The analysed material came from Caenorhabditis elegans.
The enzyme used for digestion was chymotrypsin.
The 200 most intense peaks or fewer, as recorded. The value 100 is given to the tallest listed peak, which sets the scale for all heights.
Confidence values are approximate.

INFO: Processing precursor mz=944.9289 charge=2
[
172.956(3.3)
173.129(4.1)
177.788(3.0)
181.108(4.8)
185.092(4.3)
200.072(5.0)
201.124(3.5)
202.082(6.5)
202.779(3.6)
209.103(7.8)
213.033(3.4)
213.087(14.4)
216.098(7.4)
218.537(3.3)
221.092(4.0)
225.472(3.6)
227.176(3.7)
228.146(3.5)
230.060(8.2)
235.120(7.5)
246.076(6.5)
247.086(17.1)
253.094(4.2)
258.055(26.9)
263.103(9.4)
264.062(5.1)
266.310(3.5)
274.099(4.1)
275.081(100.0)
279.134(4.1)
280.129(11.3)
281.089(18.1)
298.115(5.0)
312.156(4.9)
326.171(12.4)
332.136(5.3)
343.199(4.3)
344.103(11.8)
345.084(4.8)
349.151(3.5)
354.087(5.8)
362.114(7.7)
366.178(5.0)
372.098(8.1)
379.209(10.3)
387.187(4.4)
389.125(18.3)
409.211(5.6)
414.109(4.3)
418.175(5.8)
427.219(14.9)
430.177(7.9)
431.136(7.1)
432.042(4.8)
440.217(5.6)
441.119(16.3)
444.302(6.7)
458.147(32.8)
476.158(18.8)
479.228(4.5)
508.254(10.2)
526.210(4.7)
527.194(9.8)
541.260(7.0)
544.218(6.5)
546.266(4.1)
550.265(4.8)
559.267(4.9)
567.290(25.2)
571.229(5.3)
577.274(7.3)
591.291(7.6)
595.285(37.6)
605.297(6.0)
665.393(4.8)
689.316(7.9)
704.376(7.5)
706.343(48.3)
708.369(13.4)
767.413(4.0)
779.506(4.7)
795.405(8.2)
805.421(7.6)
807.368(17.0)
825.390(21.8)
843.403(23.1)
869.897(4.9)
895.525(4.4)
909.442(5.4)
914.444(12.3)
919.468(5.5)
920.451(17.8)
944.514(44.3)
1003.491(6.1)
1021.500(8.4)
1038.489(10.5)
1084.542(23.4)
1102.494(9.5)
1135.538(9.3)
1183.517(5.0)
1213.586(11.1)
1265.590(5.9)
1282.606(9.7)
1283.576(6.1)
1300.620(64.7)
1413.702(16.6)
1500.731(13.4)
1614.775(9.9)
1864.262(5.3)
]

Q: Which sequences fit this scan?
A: NC[Carbamidomethyl]NSISEGLAHPDLTNF - 99%

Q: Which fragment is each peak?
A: 280.13 (y2 +NF) | 706.34 (y6) | 843.40 (y7 +H) | 914.44 (y8 +A) | 1084.54 (y10 +GL) | 1213.59 (y11 +E) | 1300.62 (y12 +S) | 1413.70 (y13 +I) | 1500.73 (y14 +S) | 1614.78 (y15 +N) | 275.08 (b2 +NC[Carbamidomethyl]) | 389.13 (b3 +N) | 476.16 (b4 +S) | 1183.52 (b11) | 263.10 (y2-NH3) | 689.32 (y6-NH3) | 825.39 (y7-H2O) | 1282.61 (y12-H2O) | 258.06 (b2-NH3) | 372.10 (b3-NH3) | 458.15 (b4-H2O) | 571.23 (b5-H2O) | 247.09 (a2) | 173.13 (int(SI-CO)) | 181.11 (int(AH-CO)) | 185.09 (int(PD-CO)) | 201.12 (int(SI)) | 202.08 (int(NS)) | 209.10 (int(AH)) | 213.09 (int(PD)) | 216.10 (int(TN)) | 235.12 (int(HP)) | 326.17 (int(PDL)) | 344.10 (int(C[Carbamidomethyl]NS-H2O)) | 362.11 (int(C[Carbamidomethyl]NS)) | 379.21 (int(GLAH)) | 387.19 (int(ISEG)) | 427.22 (int(PDLT)) | 541.26 (int(PDLTN))

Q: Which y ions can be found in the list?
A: y2, y6, y7, y8, y10, y11, y12, y13, y14 and y15.

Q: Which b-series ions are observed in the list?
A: b2, b3, b4 and b11.

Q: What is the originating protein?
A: Nucleolar protein 56 (nol-56, Q21276), residues 65 to 81.